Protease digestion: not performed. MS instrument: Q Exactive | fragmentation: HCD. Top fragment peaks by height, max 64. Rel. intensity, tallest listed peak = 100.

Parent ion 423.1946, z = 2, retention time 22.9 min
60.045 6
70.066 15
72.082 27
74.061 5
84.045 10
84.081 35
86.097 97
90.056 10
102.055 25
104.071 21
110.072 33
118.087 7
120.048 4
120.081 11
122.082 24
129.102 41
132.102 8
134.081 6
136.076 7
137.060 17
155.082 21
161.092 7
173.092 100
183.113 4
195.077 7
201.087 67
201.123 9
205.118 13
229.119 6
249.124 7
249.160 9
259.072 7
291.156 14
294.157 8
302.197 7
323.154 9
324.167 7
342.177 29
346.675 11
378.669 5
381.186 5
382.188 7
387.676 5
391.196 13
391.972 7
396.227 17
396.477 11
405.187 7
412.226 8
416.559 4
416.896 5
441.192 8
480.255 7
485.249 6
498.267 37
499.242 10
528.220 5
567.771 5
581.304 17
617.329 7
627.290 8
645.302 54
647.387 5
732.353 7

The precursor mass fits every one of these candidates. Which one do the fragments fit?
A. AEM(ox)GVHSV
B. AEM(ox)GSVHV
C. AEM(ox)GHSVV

(A)
How many b and y ions match? 8 for A, 6 for B and 6 for C.

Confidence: secure, 99%
Peak identities: 60.045: immonium S, 72.082: immonium V, 84.045: immonium E-H2O, 102.055: immonium E, 110.072: immonium H, 118.087: y1, 173.092: a2, 201.087: b2, 205.118: y2, 291.156: y6-CH4SO++, 294.157: internal-GVH, 323.154: y6++, 324.167: y3-H2O, 342.177: y3, 378.669: y7-H2O++, 381.186: internal-GVHS, 387.676: y7++, 391.196: prec-CH4SO++, 441.192: internal-M(ox)GVH, 480.255: y5-H2O, 498.267: y5, 581.304: y6-CH4SO, 627.290: y6-H2O, 645.302: y6